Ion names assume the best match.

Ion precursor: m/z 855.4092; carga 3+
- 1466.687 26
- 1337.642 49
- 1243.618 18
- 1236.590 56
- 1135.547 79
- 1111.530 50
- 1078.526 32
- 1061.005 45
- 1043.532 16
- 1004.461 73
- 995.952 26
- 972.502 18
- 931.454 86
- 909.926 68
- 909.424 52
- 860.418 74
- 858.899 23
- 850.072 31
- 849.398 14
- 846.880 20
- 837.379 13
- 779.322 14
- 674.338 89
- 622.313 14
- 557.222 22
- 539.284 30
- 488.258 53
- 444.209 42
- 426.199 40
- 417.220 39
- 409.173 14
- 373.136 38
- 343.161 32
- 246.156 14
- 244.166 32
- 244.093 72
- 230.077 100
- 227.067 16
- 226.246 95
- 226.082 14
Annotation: 244.17 -> y2, 972.50 -> y9, 1043.53 -> y10, 858.90 -> y16^2+, 909.42 -> y17^2+, 1004.46 -> y18^2+, 1111.53 -> y20^2+, 230.08 -> b2, 343.16 -> b3, 444.21 -> b4, 995.95 -> y18-NH3^2+, 426.20 -> b4-H2O, 539.28 -> b5-H2O, 849.40 -> p-H2O^3+, 244.09 -> internal AGD, 373.14 -> internal DEAG, 909.93 -> y17^2+ 13C
Likeliest peptide: DNLTLW[+3.9949]TSDLNDEAGDDIKEAPK
Conf.: 40%
Close rivals: anything else (60%)

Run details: Origin (species): Arabidopsis thaliana. The sample: strain: Col-0; genotype: wild type; material: shoot; treatment: abscisic acid (ABA); dose: 50 µM; time: 90 min; extract: phosphopeptide enrichment (HAMMOC). Peptides were produced with trypsin as the protease. Instrument used: Q Exactive. Fragmentation used: HCD.